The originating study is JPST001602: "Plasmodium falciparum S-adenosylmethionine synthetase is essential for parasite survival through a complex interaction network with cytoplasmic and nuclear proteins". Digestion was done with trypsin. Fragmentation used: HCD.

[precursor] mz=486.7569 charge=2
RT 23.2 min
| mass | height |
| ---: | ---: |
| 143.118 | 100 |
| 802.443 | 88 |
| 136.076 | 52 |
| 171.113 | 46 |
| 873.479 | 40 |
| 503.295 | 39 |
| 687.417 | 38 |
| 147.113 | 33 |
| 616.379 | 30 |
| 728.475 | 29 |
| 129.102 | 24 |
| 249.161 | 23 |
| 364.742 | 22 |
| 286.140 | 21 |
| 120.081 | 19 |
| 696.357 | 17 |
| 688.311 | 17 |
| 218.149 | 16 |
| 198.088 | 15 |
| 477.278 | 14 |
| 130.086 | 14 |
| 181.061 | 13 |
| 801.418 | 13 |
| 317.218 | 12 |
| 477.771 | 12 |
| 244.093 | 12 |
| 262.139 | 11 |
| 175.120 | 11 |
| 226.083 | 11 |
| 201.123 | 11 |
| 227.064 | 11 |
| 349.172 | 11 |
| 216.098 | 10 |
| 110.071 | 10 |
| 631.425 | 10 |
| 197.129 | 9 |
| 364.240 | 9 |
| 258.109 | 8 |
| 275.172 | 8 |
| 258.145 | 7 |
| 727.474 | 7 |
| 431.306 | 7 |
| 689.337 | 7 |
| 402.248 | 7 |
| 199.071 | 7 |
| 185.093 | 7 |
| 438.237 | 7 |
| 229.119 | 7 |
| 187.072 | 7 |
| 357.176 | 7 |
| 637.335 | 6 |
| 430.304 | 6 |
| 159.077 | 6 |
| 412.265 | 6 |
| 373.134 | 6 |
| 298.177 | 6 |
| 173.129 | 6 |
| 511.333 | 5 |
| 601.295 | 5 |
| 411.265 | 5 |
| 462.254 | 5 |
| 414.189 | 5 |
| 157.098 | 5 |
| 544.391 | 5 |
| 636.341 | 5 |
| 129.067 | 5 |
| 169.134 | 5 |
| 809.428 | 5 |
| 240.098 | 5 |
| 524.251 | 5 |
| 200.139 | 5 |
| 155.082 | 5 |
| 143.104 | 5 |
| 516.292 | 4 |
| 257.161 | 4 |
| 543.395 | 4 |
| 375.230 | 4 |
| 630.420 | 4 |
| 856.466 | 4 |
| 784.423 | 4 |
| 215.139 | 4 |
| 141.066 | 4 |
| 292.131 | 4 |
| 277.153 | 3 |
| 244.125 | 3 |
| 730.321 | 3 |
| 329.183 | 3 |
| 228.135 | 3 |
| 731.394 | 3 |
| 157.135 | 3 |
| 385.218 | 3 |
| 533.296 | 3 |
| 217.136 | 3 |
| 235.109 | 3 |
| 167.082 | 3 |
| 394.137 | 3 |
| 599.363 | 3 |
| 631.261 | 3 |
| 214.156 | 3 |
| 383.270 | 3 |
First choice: YIYAISDK [99%]
Mods: none
Theoretical neutral mass: 971.4964 Da
Mass error: +2.9 ppm
Observed mass: 971.499 Da
Labelled peaks: 129.10 [y1-H2O]; 130.09 [y1-NH3]; 136.08 [Imm-Y]; 147.11 [y1]; 244.13 [y2-H2O]; 249.16 [a2]; 258.15 [y5-H2O++]; 262.14 [y2]; 277.15 [b2]; 349.17 [y3]; 462.25 [y4]; 533.30 [y5]; 696.36 [y6]; 809.43 [y7]
Likely co-fragmented peptide: QDPSLIVAK [z=2] - 218.15 [y2]; 244.09 [b2]; 317.22 [y3]; 430.30 [y4]; 630.42 [y6]; 727.47 [y7]